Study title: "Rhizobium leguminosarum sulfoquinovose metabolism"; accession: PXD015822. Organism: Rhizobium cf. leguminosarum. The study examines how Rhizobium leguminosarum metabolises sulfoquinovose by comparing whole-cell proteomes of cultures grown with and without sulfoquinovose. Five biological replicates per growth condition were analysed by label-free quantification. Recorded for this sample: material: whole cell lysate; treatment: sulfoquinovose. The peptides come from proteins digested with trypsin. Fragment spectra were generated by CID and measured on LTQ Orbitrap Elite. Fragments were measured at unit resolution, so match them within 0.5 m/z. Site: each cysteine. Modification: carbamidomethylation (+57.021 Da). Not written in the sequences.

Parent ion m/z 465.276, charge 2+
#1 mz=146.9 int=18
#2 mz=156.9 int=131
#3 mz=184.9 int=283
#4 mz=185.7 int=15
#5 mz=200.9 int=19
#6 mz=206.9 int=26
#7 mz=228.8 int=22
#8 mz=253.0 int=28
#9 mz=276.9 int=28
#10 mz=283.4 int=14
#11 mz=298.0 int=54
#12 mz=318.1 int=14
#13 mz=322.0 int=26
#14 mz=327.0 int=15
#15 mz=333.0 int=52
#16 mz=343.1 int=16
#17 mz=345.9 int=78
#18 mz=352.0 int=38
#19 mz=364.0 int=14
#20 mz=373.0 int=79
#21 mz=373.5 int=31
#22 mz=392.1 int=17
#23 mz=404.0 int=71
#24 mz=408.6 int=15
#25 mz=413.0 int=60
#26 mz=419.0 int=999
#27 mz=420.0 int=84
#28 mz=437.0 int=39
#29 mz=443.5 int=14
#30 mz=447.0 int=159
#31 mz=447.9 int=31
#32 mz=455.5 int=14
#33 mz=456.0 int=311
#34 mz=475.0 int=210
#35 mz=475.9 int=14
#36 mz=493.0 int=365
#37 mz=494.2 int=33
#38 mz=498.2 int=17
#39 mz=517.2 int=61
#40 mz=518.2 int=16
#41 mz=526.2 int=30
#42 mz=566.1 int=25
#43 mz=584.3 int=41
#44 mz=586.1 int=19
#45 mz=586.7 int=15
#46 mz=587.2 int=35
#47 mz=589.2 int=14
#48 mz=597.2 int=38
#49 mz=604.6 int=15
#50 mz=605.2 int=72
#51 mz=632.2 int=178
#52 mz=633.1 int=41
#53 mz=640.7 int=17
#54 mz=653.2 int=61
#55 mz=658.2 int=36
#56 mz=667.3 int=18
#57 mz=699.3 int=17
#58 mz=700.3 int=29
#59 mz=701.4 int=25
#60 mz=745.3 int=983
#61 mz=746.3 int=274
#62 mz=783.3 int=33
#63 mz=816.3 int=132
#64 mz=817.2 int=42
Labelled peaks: 333.0 y2; 404.0 y3; 517.2 y4; 632.2 y5; 745.3 y6; 373.0 y6^2; 816.3 y7; 184.9 b2; 298.0 b3; 413.0 b4; 526.2 b5; 597.2 b6; 783.3 b7; 156.9 a2; 456.0 p-H2O^2; 518.2 y4 13C; 633.1 y5 13C; 746.3 y6 13C; 817.2 y7 13C
Peptide: LALDLAWK
Assignment confidence: 0.99
Modified residues: none
Monoisotopic mass: 928.5382 Da
Explained intensity: 50%
Cleavages seen: 7 of 7
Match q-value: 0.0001